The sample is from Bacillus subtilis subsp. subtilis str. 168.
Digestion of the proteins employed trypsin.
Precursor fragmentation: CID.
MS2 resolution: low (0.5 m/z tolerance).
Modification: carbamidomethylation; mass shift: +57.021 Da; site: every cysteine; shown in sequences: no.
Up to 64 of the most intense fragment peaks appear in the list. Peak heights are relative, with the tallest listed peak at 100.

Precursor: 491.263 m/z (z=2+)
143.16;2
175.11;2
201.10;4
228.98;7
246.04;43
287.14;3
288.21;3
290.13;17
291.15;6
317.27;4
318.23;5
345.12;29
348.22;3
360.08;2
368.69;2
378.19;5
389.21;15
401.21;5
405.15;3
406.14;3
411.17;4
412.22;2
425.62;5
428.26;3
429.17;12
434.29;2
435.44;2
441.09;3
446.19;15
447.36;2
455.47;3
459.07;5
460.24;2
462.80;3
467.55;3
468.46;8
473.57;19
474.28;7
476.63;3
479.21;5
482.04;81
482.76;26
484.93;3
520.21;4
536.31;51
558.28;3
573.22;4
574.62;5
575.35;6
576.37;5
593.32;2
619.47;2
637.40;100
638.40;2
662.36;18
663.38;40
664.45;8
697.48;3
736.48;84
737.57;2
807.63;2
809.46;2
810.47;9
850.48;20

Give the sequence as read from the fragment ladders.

The precursor is at m/z 491.263, its charge is 2+, and its neutral mass is 980.511 Da.

Series: y; read from: C-terminus; start: water plus a proton (19.018):
y1 175.11: +156.09 = R
y2 288.21: +113.10 = L/I
y3 389.21: +101.00 = T
y4 536.31: +147.10 = F
y5 637.40: +101.09 = T
y6 736.48: +99.08 = V
y7 850.48: +114.00 = N
Gap between the last y ion and the whole peptide (MH+): 131.04 = M

From a start of one proton (1.007), the b ions read from the N-terminal end:
b2 246.04: +245.03 = a gap that may be M + N (this step gives no order)
b3 345.12: +99.08 = V
b4 446.19: +101.07 = T
b5 593.32: +147.13 = F
Step from the final b ion to the whole peptide (MH+ - H2O): 370.19 = an unassigned stretch

The matched peptide reads MNVTFTLR and has a calculated mass of 980.511 Da. These steps cannot tell L from I.

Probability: 99%
Fragment assignments: 175.11 = y1 | 288.21 = y2 | 389.21 = y3 | 536.31 = y4 | 637.40 = y5 | 736.48 = y6 | 368.69 = y6^2+ | 850.48 = y7 | 246.04 = b2 | 345.12 = b3 | 446.19 = b4 | 593.32 = b5 | 228.98 = b2-NH3 | 428.26 = b4-H2O | 429.17 = b4-NH3 | 482.04 = parent-H2O^2+ | 447.36 = b4 isotope | 638.40 = y5 isotope | 737.57 = y6 isotope